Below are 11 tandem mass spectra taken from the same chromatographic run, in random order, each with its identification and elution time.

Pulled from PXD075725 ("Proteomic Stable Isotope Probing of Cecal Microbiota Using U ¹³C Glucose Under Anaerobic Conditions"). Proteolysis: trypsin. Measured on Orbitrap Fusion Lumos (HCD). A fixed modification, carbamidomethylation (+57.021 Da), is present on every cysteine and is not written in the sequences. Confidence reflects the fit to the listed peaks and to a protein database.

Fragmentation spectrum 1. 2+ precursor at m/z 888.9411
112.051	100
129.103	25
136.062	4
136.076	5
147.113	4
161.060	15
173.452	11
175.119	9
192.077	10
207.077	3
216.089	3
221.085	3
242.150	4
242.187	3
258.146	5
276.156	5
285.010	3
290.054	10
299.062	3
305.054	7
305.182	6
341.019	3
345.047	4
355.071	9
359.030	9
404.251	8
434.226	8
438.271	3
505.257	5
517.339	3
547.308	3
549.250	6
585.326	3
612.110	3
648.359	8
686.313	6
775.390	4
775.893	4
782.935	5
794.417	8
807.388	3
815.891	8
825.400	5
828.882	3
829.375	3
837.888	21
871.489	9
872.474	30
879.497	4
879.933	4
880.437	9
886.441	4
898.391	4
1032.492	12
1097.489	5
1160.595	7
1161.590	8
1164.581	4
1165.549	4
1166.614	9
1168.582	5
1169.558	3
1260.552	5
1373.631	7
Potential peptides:
  IDRDGEPDQAYIKEK: near certain
Annotation:
| m/z | ion |
|---|---|
| 147.113 | y1 |
| 276.156 | y2 |
| 404.251 | y3 |
| 517.339 | y4 |
| 879.497 | y7 |
| 686.313 | b6 |
| 898.391 | b8 |
| 1097.489 | b10 |
| 549.250 | b10++ |
| 1260.552 | b11 |
| 1373.631 | b12 |
| 815.891 | b14++ |
| 129.103 | y1-H2O |
| 258.146 | y2-H2O |
| 879.933 | parent-H2O++ |
| 880.437 | parent-NH3++ |
| 136.076 | imm. Y |
RT: 13.3 min

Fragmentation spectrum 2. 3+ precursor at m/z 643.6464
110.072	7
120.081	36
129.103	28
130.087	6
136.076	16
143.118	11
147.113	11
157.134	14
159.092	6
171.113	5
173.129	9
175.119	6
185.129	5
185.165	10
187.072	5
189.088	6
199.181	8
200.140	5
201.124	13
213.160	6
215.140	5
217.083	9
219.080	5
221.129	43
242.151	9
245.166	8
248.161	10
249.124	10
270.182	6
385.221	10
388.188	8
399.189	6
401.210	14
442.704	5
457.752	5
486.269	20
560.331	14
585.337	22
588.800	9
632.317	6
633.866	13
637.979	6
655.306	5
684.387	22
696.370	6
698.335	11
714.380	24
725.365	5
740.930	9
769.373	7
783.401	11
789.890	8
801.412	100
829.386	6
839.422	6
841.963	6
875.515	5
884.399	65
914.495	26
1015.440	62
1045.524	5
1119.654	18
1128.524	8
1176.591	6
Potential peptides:
  KGFFSMADMLSEVTHTK: near certain
Annotation:
| m/z | ion |
|---|---|
| 147.113 | y1 |
| 248.161 | y2 |
| 385.221 | y3 |
| 486.269 | y4 |
| 585.337 | y5 |
| 714.380 | y6 |
| 801.412 | y7 |
| 401.210 | y7++ |
| 914.495 | y8 |
| 457.752 | y8++ |
| 698.335 | b6 |
| 769.373 | b7 |
| 884.399 | b8 |
| 442.704 | b8++ |
| 1015.440 | b9 |
| 1128.524 | b10 |
| 129.103 | y1-H2O |
| 130.087 | y1-NH3 |
| 696.370 | y6-H2O |
| 783.401 | y7-H2O |
| 637.979 | parent-NH3+++ |
| 173.129 | internal-LS-CO |
| 187.072 | internal-AD |
| 189.088 | internal-SE-CO |
| 201.124 | internal-LS |
| 217.083 | internal-SE |
| 219.080 | internal-SM |
| 110.072 | imm. H |
| 120.081 | imm. F |
RT: 72.8 min

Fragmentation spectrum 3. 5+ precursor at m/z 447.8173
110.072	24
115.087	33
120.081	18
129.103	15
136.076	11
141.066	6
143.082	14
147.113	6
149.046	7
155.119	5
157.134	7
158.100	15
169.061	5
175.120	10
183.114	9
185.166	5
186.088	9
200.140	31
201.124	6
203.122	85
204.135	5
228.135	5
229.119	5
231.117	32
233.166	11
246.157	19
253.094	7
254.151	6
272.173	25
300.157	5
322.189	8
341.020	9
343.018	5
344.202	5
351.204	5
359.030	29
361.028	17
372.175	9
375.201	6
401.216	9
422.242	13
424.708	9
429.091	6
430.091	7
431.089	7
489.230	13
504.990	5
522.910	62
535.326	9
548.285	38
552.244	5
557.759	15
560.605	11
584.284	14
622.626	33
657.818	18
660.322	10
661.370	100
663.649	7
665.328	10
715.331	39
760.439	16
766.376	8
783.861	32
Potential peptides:
  AANLDAIHDTVHEMARDEAR: near certain
Annotation:
| m/z | ion |
|---|---|
| 175.120 | y1 |
| 246.157 | y2 |
| 375.201 | y3 |
| 424.708 | y7++ |
| 489.230 | y8++ |
| 557.759 | y9++ |
| 372.175 | y9+++ |
| 657.818 | y11++ |
| 715.331 | y12++ |
| 783.861 | y13++ |
| 522.910 | y13+++ |
| 560.605 | y14+++ |
| 584.284 | y15+++ |
| 622.626 | y16+++ |
| 660.322 | y17+++ |
| 143.082 | b2 |
| 115.087 | a2 |
| 300.157 | internal-LDA |
| 322.189 | internal-AIH |
| 110.072 | imm. H |
RT: 35.7 min

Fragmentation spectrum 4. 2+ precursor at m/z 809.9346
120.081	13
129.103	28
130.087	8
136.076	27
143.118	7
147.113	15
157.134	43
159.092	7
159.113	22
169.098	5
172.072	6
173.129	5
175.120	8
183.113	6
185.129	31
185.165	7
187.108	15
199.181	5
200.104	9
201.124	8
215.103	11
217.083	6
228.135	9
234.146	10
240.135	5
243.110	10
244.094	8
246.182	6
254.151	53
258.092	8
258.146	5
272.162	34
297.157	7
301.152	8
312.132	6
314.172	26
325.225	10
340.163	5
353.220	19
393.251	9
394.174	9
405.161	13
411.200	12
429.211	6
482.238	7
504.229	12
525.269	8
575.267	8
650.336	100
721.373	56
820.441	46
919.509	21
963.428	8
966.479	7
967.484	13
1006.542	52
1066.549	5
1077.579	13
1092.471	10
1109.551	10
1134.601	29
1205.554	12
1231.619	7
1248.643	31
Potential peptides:
  ALSVNGASVVAPCFVK: near certain
Annotation:
| m/z | ion |
|---|---|
| 147.113 | y1 |
| 246.182 | y2 |
| 393.251 | y3 |
| 650.336 | y5 |
| 721.373 | y6 |
| 820.441 | y7 |
| 919.509 | y8 |
| 1006.542 | y9 |
| 1077.579 | y10 |
| 1134.601 | y11 |
| 1248.643 | y12 |
| 185.129 | b2 |
| 272.162 | b3 |
| 129.103 | y1-H2O |
| 130.087 | y1-NH3 |
| 1231.619 | y12-NH3 |
| 254.151 | b3-H2O |
| 353.220 | b4-H2O |
| 525.269 | b6-NH3 |
| 157.134 | a2 |
| 159.113 | internal-SV-CO |
| 169.098 | internal-AP |
| 172.072 | internal-NG |
| 173.129 | internal-LS-CO |
| 183.113 | internal-LS-H2O |
| 187.108 | internal-SV |
| 201.124 | internal-LS |
| 240.135 | internal-ASV-H2O |
| 243.110 | internal-NGA |
| 258.092 | internal-PC |
| 258.146 | internal-ASV |
| 301.152 | internal-SVN |
| 405.161 | internal-PCF |
| 504.229 | internal-PCFV |
| 120.081 | imm. F |
RT: 52.8 min

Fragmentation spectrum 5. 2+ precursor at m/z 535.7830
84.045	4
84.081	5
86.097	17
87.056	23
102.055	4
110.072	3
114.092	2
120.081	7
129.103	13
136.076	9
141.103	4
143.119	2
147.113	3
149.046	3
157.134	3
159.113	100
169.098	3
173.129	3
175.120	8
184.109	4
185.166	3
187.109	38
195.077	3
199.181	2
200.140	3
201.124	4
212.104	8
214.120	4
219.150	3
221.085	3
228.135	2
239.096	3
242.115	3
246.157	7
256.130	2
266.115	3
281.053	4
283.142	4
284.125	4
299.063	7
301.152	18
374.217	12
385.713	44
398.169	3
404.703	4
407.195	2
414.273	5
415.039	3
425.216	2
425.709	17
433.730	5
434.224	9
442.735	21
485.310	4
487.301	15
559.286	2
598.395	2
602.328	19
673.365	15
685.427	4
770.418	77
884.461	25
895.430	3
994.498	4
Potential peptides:
  SVNPADIQAR: near certain
Annotation:
| m/z | ion |
|---|---|
| 175.120 | y1 |
| 246.157 | y2 |
| 374.217 | y3 |
| 487.301 | y4 |
| 602.328 | y5 |
| 673.365 | y6 |
| 770.418 | y7 |
| 385.713 | y7++ |
| 884.461 | y8 |
| 442.735 | y8++ |
| 187.109 | b2 |
| 301.152 | b3 |
| 433.730 | y8-H2O++ |
| 434.224 | y8-NH3++ |
| 169.098 | b2-H2O |
| 283.142 | b3-H2O |
| 284.125 | b3-NH3 |
| 159.113 | a2 |
| 184.109 | internal-NP-CO |
| 212.104 | internal-NP |
| 214.120 | internal-VN |
| 398.169 | internal-NPAD |
| 84.045 | imm. Q-NH3 |
| 86.097 | imm. L/I |
| 87.056 | imm. N |
RT: 15.2 min

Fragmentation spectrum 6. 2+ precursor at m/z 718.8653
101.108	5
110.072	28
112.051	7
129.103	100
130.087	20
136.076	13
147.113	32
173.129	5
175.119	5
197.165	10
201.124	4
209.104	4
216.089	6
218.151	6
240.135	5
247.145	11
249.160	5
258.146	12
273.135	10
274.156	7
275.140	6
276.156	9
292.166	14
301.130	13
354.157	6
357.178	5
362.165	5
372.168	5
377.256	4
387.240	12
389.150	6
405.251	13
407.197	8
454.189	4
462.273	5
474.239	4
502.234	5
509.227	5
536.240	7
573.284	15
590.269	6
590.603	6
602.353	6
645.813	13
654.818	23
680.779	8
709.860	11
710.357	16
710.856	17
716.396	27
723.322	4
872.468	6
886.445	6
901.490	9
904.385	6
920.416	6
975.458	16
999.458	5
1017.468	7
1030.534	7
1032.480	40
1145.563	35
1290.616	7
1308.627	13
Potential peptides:
  KYLGPARDEMEK: near certain
Annotation:
| m/z | ion |
|---|---|
| 147.113 | y1 |
| 276.156 | y2 |
| 407.197 | y3 |
| 536.240 | y4 |
| 975.458 | y8 |
| 1032.480 | y9 |
| 1145.563 | y10 |
| 573.284 | y10++ |
| 1308.627 | y11 |
| 654.818 | y11++ |
| 292.166 | b2 |
| 405.251 | b3 |
| 462.273 | b4 |
| 901.490 | b8 |
| 1030.534 | b9 |
| 1290.616 | b11 |
| 645.813 | b11++ |
| 129.103 | y1-H2O |
| 130.087 | y1-NH3 |
| 258.146 | y2-H2O |
| 274.156 | b2-H2O |
| 275.140 | b2-NH3 |
| 387.240 | b3-H2O |
| 101.108 | a1 |
| 377.256 | a3 |
| 709.860 | parent-H2O++ |
| 710.357 | parent-NH3++ |
| 136.076 | imm. Y |
| 710.856 | parent-NH3++ M+1 |
RT: 10.7 min

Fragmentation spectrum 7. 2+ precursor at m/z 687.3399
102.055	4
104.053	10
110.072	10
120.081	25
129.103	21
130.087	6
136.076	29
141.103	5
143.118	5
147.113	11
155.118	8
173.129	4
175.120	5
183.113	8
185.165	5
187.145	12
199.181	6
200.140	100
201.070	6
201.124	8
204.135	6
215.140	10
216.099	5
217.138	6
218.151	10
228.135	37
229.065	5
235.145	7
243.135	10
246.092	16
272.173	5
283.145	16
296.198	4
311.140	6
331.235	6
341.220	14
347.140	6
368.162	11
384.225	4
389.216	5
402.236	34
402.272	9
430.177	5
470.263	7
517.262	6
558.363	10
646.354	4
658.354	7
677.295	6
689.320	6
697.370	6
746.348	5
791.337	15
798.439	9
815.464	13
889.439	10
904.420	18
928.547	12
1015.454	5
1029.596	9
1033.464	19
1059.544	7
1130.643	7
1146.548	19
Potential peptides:
  NIIELNCDPTGK: near certain
Annotation:
| m/z | ion |
|---|---|
| 147.113 | y1 |
| 204.135 | y2 |
| 402.236 | y4 |
| 517.262 | y5 |
| 677.295 | y6 |
| 791.337 | y7 |
| 904.420 | y8 |
| 1033.464 | y9 |
| 1146.548 | y10 |
| 228.135 | b2 |
| 341.220 | b3 |
| 470.263 | b4 |
| 129.103 | y1-H2O |
| 130.087 | y1-NH3 |
| 384.225 | y4-H2O |
| 1015.454 | y9-H2O |
| 200.140 | a2 |
| 215.140 | internal-IE-CO |
| 243.135 | internal-IE |
| 102.055 | imm. E |
RT: 34.7 min

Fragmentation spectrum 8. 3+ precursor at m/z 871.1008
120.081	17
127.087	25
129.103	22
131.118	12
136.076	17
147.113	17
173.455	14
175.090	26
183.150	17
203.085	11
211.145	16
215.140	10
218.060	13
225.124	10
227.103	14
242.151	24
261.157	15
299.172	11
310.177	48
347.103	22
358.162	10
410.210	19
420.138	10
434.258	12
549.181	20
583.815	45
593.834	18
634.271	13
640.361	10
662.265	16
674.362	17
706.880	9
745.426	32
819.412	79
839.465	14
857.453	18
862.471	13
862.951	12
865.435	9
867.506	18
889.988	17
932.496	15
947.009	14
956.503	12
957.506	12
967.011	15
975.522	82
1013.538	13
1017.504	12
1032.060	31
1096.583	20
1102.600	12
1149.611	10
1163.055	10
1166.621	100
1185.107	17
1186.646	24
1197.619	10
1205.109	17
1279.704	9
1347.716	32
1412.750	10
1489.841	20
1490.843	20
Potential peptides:
  AMGCEIGNTSTPIIPLFIRDDYK: near certain
Annotation:
| m/z | ion |
|---|---|
| 147.113 | y1 |
| 310.177 | y2 |
| 1166.621 | y9 |
| 583.815 | y9++ |
| 1279.704 | y10 |
| 640.361 | y10++ |
| 1489.841 | y12 |
| 745.426 | y12++ |
| 839.465 | y14++ |
| 889.988 | y15++ |
| 947.009 | y16++ |
| 975.522 | y17++ |
| 1032.060 | y18++ |
| 1096.583 | y19++ |
| 1205.109 | y21++ |
| 203.085 | b2 |
| 420.138 | b4 |
| 549.181 | b5 |
| 662.265 | b6 |
| 129.103 | y1-H2O |
| 967.011 | y17-NH3++ |
| 175.090 | a2 |
| 634.271 | a6 |
| 865.435 | parent-NH3+++ |
| 183.150 | internal-PI-CO |
| 211.145 | internal-PI |
| 218.060 | internal-GC |
| 347.103 | internal-GCE |
| 120.081 | imm. F |
| 136.076 | imm. Y |
| 1490.843 | y12 M+1 |
RT: 73.8 min

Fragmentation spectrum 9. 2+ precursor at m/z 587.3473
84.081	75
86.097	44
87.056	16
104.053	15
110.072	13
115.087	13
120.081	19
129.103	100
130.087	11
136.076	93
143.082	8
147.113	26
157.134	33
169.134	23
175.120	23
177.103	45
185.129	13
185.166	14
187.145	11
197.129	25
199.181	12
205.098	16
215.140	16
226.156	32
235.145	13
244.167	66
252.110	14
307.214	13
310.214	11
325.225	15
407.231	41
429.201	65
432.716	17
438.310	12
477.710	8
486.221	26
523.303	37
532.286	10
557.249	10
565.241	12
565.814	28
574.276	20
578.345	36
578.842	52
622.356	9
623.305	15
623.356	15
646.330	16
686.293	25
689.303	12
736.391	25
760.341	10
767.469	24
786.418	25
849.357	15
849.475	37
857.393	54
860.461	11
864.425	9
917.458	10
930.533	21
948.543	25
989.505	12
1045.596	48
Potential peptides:
  KPVILTDYPK: near certain
Annotation:
| m/z | ion |
|---|---|
| 147.113 | y1 |
| 244.167 | y2 |
| 407.231 | y3 |
| 623.305 | y5 |
| 736.391 | y6 |
| 849.475 | y7 |
| 948.543 | y8 |
| 1045.596 | y9 |
| 523.303 | y9++ |
| 226.156 | b2 |
| 325.225 | b3 |
| 438.310 | b4 |
| 767.469 | b7 |
| 930.533 | b8 |
| 129.103 | y1-H2O |
| 130.087 | y1-NH3 |
| 307.214 | b3-H2O |
| 578.345 | parent-H2O++ |
| 578.842 | parent-NH3++ |
| 169.134 | internal-PV-CO |
| 187.145 | internal-LT-CO |
| 197.129 | internal-PV |
| 215.140 | internal-LT |
| 310.214 | internal-PVI |
| 84.081 | imm. K-NH3 |
| 86.097 | imm. L/I |
| 136.076 | imm. Y |
Likely also present: GFNPADHFDR (2+, m/z 588.26): y1 175.120, b2 205.098, y4 574.276, y5 689.303, y6 760.341, y7 857.393
RT: 20.3 min

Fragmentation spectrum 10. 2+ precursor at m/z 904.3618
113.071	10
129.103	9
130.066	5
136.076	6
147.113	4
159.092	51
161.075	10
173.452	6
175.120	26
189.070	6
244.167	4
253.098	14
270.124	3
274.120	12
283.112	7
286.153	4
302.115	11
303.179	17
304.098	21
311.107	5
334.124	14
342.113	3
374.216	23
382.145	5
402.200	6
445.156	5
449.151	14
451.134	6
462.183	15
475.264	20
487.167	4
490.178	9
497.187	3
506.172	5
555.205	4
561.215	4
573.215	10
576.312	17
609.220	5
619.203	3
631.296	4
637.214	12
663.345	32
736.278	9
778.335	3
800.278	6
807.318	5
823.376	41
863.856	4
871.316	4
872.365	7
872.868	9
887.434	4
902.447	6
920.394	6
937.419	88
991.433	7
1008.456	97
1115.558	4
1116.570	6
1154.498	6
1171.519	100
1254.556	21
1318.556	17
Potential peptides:
  GMDWM[Oxidation]YANCSTTAQR: near certain
Annotation:
| m/z | ion |
|---|---|
| 175.120 | y1 |
| 303.179 | y2 |
| 374.216 | y3 |
| 475.264 | y4 |
| 576.312 | y5 |
| 663.345 | y6 |
| 823.376 | y7 |
| 937.419 | y8 |
| 1008.456 | y9 |
| 1171.519 | y10 |
| 1318.556 | y11 |
| 189.070 | b2 |
| 304.098 | b3 |
| 490.178 | b4 |
| 637.214 | b5 |
| 800.278 | b6 |
| 871.316 | b7 |
| 286.153 | y2-NH3 |
| 920.394 | y8-NH3 |
| 991.433 | y9-NH3 |
| 1154.498 | y10-NH3 |
| 1254.556 | y11-CH4SO |
| 573.215 | b5-CH4SO |
| 619.203 | b5-H2O |
| 736.278 | b6-CH4SO |
| 807.318 | b7-CH4SO |
| 161.075 | a2 |
| 462.183 | a4 |
| 609.220 | a5 |
| 872.365 | parent-CH4SO++ |
| 274.120 | internal-DW-CO |
| 283.112 | internal-M[Oxidation]Y-CO |
| 302.115 | internal-DW |
| 311.107 | internal-M[Oxidation]Y |
| 334.124 | internal-WM[Oxidation] |
| 382.145 | internal-M[Oxidation]YA |
| 402.200 | internal-TTAQ |
| 449.151 | internal-DWM[Oxidation] |
| 497.187 | internal-WM[Oxidation]Y |
| 136.076 | imm. Y |
| 159.092 | imm. W |
| 872.868 | parent-CH4SO++ M+1 |
RT: 31.2 min

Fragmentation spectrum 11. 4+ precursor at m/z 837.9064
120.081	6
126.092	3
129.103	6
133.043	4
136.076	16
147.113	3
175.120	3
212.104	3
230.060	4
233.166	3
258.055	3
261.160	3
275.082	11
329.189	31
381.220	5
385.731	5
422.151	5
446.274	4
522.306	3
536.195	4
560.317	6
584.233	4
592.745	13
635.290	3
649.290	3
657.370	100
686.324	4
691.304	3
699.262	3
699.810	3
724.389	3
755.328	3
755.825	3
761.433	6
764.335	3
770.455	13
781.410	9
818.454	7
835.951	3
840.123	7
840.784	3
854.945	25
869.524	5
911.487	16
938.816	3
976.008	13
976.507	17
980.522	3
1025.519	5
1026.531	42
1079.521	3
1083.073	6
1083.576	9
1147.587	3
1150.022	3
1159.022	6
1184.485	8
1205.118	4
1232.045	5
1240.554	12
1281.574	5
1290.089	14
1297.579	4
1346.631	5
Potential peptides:
  CNFNYNKNEITELFNGRDSYVIPNTGLR: near certain
Annotation:
| m/z | ion |
|---|---|
| 175.120 | y1 |
| 446.274 | y4 |
| 560.317 | y5 |
| 657.370 | y6 |
| 329.189 | y6++ |
| 770.455 | y7 |
| 385.731 | y7++ |
| 869.524 | y8 |
| 724.389 | y13++ |
| 781.410 | y14++ |
| 854.945 | y15++ |
| 911.487 | y16++ |
| 976.008 | y17++ |
| 1026.531 | y18++ |
| 1083.073 | y19++ |
| 1147.587 | y20++ |
| 1025.519 | y26+++ |
| 275.082 | b2 |
| 422.151 | b3 |
| 536.195 | b4 |
| 699.262 | b5 |
| 1184.485 | b9 |
| 592.745 | b9++ |
| 1297.579 | b10 |
| 649.290 | b10++ |
| 699.810 | b11++ |
| 764.335 | b12++ |
| 1159.022 | b19++ |
| 1240.554 | b20++ |
| 1290.089 | b21++ |
| 1346.631 | b22++ |
| 258.055 | b2-NH3 |
| 584.233 | b9-NH3++ |
| 691.304 | b11-NH3++ |
| 755.328 | b12-H2O++ |
| 755.825 | b12-NH3++ |
| 1150.022 | b19-H2O++ |
| 1232.045 | b20-NH3++ |
| 1281.574 | b21-NH3++ |
| 133.043 | a1 |
| 212.104 | internal-PN |
| 233.166 | internal-LF-CO |
| 261.160 | internal-LF |
| 120.081 | imm. F |
| 136.076 | imm. Y |
| 976.507 | y17++ M+1 |
| 1083.576 | y19++ M+1 |
RT: 70.6 min